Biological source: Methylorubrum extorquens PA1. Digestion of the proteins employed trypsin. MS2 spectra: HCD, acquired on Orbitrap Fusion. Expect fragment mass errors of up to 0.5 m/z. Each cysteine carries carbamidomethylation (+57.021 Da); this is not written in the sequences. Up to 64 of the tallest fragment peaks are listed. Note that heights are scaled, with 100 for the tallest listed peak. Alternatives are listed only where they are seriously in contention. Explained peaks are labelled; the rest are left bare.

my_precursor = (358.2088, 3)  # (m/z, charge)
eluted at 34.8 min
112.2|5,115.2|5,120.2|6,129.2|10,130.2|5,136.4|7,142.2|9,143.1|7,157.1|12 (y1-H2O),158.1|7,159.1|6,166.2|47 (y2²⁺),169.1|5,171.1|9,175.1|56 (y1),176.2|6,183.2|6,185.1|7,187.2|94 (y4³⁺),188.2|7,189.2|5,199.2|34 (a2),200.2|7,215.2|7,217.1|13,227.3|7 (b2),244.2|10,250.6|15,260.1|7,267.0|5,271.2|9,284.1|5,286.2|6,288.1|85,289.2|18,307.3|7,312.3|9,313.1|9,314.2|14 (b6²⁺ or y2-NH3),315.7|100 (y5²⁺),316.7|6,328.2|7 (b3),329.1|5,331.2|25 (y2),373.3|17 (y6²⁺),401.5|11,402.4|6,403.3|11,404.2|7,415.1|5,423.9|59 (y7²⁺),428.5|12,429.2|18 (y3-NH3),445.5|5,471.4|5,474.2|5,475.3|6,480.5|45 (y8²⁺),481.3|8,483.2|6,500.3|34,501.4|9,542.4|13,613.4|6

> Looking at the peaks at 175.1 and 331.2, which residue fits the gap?
The two peaks differ by 156.1; this matches arginine (R), residue mass 156.1.

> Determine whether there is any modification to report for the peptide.
The answer is no.

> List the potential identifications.
ILTDALDRR
P(correct): 99%

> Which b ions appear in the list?
b2 and b3.

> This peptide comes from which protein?
Apolipoprotein A1/A4/E (TK0001_0848, A0A2N9AJV8), residues 1228 to 1236; number of other genes with the same peptide: 1.

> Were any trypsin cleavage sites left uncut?
Cleavage was missed after R8, for a total of 1.

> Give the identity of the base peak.
For m/z 315.7, the assignment is y5²⁺: the last 5 residues (ALDRR), charge 2+.